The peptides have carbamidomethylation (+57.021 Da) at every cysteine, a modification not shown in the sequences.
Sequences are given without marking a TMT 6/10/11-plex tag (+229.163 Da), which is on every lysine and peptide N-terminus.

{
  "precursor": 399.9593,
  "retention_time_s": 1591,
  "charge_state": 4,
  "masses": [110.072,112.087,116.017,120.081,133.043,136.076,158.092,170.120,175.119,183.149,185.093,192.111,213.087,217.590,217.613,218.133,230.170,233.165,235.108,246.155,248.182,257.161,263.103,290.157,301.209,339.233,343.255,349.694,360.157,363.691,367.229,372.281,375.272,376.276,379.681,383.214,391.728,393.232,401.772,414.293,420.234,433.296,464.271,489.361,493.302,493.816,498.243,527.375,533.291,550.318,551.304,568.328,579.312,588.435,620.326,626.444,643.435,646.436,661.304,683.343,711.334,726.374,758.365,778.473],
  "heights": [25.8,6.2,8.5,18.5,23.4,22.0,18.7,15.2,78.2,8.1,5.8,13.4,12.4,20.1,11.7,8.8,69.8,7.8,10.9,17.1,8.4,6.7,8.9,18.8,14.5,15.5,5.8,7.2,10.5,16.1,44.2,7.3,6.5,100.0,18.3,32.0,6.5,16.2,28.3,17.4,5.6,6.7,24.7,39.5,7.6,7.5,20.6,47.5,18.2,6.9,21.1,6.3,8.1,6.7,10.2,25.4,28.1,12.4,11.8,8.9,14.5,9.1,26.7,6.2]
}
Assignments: 175.119 is y1, 246.155 is y2, 383.214 is y3, 192.111 is y3 2+, 498.243 is y4, 661.304 is y5, 758.365 is y6, 379.681 is y6 2+, 367.229 is b1, 579.312 is b3, 290.157 is b3 2+, 726.374 is b4, 363.691 is b4 2+, 420.234 is b5 2+, 158.092 is y1-NH3, 339.233 is a1, 551.304 is a3, 360.157 is internal PDF, 110.072 is Imm-H, 112.087 is Imm-R-NH3, 120.081 is Imm-F, 136.076 is Imm-Y, 230.170 is tag ion
ID: HPDFLPYDHAR - confident
Formula: C71[13C]4H106N19[15N]O19
Monoisotopic mass: 1595.8048 Da
Share of listed intensity explained: 45%
Cleavages seen: 9 of 10
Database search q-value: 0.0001
Protein match: Receptor-type tyrosine-protein phosphatase-like N (Ptprn, Q63259)
Protein positions: 744-754
Order not shown by the fragments: P2-D3

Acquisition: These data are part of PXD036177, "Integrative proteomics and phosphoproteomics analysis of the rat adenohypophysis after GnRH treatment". Material from Rattus norvegicus was analysed. Sample details: material: adenohypophysis; multiplexed conditions: negative control and GnRH (gonadorelin) treated. enzyme=trypsin. Note that the data were acquired on Q Exactive HF with HCD fragmentation.